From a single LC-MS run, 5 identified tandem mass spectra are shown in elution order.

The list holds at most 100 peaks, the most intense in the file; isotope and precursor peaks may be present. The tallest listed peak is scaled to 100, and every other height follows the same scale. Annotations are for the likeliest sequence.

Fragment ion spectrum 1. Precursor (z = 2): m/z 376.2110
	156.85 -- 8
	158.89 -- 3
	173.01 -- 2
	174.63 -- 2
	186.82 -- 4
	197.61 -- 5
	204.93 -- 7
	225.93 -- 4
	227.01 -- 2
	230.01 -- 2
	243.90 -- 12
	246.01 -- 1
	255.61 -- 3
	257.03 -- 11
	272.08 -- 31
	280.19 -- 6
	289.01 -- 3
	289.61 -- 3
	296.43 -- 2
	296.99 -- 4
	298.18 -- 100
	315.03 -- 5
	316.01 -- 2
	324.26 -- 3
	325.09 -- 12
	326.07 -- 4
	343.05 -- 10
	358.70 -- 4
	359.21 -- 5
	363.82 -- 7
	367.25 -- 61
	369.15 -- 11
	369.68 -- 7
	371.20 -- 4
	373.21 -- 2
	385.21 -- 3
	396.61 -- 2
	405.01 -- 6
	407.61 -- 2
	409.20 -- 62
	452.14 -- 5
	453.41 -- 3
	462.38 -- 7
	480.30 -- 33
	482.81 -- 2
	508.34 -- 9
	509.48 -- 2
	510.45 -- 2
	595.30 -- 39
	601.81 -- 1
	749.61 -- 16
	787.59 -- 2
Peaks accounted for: y_2 +PR 272.08, y_3 +H 409.20, y_4 +V 508.34, y_5 +S 595.30, y_5++ 298.18, b_3 +GVS 243.90, b_4 +V 343.05, b_5 +H 480.30, b_3-H2O 225.93, b_4-H2O 325.09, prec-H2O++ 367.25, y_4 13C 509.48
Possible sequences:
#1 GVSVHPR (95%)
Explained intensity: 69%

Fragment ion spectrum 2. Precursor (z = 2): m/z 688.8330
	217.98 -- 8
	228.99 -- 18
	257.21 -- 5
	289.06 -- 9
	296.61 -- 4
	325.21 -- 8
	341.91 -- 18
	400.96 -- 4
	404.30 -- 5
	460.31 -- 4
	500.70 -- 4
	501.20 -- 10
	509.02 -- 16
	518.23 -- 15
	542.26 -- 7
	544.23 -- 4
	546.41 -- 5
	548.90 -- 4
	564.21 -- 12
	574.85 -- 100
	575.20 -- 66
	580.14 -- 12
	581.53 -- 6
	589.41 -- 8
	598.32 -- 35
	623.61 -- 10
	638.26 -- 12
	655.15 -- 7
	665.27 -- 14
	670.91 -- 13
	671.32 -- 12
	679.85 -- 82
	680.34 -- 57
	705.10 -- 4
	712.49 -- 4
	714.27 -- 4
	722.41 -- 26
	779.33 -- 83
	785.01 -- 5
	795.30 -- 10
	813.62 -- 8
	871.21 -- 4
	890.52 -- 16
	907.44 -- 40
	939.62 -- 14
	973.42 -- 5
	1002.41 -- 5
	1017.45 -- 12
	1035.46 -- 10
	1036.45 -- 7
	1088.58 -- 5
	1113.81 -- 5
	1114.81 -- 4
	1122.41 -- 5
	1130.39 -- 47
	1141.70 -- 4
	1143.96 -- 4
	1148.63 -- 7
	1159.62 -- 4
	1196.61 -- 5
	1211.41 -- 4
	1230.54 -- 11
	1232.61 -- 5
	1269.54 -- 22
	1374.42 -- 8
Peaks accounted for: y_3 +AAK 289.06, y_4 +D 404.30, y_5 +C(cam) 564.21, y_6 +T 665.27, y_7 +G 722.41, y_8 +G 779.33, y_9 +Q 907.44, y_10 +Q 1035.46, y_10++ 518.23, y_11 +L 1148.63, y_11++ 574.85, b_2 +VE 228.99, b_5 +LQQ 598.32, b_7 +GG 712.49, b_9 +TC(cam) 973.42, b_10 +D 1088.58, b_11 +A 1159.62, b_12 +A 1230.54, y_10-H2O 1017.45, b_3-NH3 325.21, b_6-NH3 638.26, b_8-H2O 795.30, prec-H2O++ 679.85, y_10 13C 1036.45
Possible sequences:
#1 VELQQGGTC(cam)DAAK (99%)
Explained intensity: 54%

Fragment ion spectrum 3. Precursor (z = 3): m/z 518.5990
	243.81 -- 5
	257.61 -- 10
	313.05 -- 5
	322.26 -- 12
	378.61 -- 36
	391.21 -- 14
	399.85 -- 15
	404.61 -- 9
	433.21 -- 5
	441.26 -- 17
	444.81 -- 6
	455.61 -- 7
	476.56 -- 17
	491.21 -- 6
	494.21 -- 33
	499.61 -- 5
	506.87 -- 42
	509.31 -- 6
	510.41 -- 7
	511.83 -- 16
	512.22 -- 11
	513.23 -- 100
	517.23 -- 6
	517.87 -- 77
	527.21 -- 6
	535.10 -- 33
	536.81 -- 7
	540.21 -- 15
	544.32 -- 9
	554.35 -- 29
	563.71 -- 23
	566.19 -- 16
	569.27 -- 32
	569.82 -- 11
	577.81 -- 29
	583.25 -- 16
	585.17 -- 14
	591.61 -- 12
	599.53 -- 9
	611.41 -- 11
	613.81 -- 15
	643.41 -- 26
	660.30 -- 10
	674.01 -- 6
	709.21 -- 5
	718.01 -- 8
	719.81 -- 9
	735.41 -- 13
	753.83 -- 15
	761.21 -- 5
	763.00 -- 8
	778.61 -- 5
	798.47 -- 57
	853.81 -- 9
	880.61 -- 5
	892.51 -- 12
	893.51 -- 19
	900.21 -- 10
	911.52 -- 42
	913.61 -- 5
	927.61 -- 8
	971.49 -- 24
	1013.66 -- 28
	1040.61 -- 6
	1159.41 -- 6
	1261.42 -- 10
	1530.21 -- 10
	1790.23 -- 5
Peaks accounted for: y_4++ 257.61, y_5 +E 643.41, y_5++ 322.26, y_6++ +L 378.61, y_8 +SQ 971.49, b_5 583.25, b_7 +SQ 798.47, b_7++ 399.85, b_8 +L 911.52, b_9 +E 1040.61, b_10++ +N 577.81, b_5-NH3 566.19, b_8-H2O 893.51, b_9-H2O++ 511.83, b_10-H2O++ or b_10-NH3++ 569.27
Possible sequences:
#1 FQHGISQLENPQR (90%)
Explained intensity: 32%

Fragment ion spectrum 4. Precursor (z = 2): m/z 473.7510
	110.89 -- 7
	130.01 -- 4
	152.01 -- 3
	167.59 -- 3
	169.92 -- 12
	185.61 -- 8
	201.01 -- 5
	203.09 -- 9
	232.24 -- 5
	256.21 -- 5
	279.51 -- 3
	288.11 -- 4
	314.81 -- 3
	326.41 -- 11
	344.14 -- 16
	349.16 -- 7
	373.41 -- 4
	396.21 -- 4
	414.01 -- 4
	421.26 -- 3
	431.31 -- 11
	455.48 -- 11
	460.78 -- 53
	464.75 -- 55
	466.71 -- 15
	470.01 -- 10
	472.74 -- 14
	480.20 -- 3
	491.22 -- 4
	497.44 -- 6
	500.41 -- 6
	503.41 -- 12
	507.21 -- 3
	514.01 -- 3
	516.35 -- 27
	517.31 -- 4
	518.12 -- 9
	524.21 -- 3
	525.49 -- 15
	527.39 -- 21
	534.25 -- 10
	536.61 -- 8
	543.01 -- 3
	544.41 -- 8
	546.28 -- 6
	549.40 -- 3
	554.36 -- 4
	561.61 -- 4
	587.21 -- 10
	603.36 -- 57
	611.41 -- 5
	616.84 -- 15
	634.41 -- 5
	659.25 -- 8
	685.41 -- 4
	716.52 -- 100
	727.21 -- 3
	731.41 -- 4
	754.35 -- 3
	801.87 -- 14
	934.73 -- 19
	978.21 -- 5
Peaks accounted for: y_2 +IR 288.11, y_4 +DI 516.35, y_5 +S 603.36, y_6 +L 716.52, b_3 +TEL 344.14, b_4 +S 431.31, b_5 +D 546.28, b_6 +I 659.25, b_7-H2O 754.35, a_2 203.09, prec-H2O++ 464.75, y_4 13C 517.31
Possible sequences:
#1 TELSDIIR (90%)
Explained intensity: 43%

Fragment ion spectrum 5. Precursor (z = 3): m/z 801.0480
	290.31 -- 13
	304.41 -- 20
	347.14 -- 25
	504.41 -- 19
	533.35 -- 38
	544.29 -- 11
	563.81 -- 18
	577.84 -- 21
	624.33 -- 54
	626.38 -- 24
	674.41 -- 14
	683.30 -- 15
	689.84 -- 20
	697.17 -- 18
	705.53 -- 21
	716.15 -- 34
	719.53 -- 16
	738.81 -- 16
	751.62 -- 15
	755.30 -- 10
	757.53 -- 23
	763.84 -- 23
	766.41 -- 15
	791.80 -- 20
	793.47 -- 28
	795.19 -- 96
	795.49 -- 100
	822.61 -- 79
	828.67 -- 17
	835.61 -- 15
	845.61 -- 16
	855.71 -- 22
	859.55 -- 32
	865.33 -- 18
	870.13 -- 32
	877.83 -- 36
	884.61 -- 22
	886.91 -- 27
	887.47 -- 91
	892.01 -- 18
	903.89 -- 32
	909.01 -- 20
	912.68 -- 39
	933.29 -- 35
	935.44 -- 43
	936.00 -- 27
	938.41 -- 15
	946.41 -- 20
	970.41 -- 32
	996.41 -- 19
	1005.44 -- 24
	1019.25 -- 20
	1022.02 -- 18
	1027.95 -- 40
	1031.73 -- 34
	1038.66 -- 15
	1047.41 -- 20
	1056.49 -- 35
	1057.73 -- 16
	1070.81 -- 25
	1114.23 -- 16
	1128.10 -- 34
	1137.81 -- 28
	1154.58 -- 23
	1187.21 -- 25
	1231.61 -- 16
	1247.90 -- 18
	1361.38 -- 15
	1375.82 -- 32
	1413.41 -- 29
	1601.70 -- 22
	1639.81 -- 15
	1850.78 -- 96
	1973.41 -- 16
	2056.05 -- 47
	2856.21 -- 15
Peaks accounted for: y_2 +DR 290.31, y_3 +G 347.14, y_4 +W 533.35, y_11++ 624.33, y_14++ +NPW 822.61, y_15++ +Q 886.91, b_10 1154.58, b_10++ 577.84, b_11++ +P 626.38, b_14++ +GAF 763.84, b_17++ +QTI 935.44, b_18++ +W 1027.95, b_19++ +G 1056.49, b_20++ +D 1114.23, y_8-NH3 1005.44, y_19-H2O++ 1128.10, b_18-H2O++ 1019.25, b_19-H2O++ 1047.41, b_7 or y_13-NH3++ 757.53, prec-H2O+++ 795.49
Possible sequences:
#1 AGNIC(cam)IQNPWPGAFQTIWGDR (90%)
Explained intensity: 32%

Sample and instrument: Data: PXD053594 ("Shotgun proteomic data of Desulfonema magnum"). Source species: Desulfonema magnum str. Montpellier. The study asks how the sulfate-reducing Desulfobacteraceae family achieves its broad substrate range, using proteogenomics of six representative species grown on many substrates. This dataset holds shotgun proteomes of Desulfonema magnum cells grown with different single organic substrates (aliphatic acids and aromatic compounds), one run per substrate here. For digestion, trypsin was used. Acquired on Bruker Daltonics amaZon series. Fragment m/z values are accurate only to about 0.5.